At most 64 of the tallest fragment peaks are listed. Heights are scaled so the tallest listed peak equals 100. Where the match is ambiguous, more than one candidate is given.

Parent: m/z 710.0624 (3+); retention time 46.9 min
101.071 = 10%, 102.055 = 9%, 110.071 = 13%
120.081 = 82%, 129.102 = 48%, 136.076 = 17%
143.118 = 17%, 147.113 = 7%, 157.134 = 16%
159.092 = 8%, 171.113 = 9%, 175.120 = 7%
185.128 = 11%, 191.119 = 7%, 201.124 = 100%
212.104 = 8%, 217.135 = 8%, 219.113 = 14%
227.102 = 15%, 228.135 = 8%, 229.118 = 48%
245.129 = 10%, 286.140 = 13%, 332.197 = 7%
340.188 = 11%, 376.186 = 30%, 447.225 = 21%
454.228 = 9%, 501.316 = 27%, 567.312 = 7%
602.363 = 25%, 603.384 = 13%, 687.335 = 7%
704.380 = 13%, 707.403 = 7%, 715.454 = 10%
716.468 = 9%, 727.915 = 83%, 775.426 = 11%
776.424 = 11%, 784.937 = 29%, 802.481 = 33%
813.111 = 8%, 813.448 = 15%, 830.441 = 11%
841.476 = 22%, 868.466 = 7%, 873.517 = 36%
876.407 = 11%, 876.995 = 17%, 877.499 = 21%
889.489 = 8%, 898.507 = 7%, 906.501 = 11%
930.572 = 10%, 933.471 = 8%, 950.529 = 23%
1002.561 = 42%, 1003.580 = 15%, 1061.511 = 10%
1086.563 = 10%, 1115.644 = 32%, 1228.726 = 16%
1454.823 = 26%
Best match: DLFALNPELLEASITPRTK (99%)
Molecular formula: C96H158N24O30
Precursor mass error: +3.7 ppm
Explained intensity: 76%
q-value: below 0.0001
Protein: Aminotransferase (Amuc_1771, B2UMN3)
Protein positions: 150-168
Peak annotations: 201.12 a2; 727.92 y13(2+); 120.08 F immonium; 229.12 b2; 129.10 y1-H2O; 1002.56 y9; 873.52 y8; 802.48 y7; 1115.64 y10; 376.19 b3; 784.94 y14(2+); 501.32 y4; 1454.82 y13; 602.36 y5; 950.53 y17(2+); 841.48 y15(2+); 447.23 b4; 877.50 y16(2+) isotope; 877.00 y16(2+); 157.13 AL-CO internal; 1228.73 y11; 227.10 PE internal; 219.11 FA internal; 704.38 precursor-NH3(3+); 340.19 PEL internal; 185.13 AL internal; 776.42 y14-NH3(2+); 715.45 y6; 454.23 LNPE internal; 102.06 E immonium; 212.10 NP internal; 228.14 LN internal; 147.11 y1; 191.12 FA-CO internal; 332.20 LFA internal

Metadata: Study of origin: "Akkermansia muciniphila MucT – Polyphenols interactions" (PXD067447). Source species: Akkermansia muciniphila ATCC BAA-835. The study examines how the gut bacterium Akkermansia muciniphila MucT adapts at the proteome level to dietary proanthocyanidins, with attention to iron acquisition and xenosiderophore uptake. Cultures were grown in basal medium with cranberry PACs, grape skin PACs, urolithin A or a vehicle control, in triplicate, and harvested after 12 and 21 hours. Experimental condition: strain: MucT (ATCC BAA-835); material: cells; medium: basal medium; treatment: vehicle control; time: 12 h. Digestion enzyme: trypsin. Peptides were fragmented with HCD and the spectra were recorded on Orbitrap Exploris 480.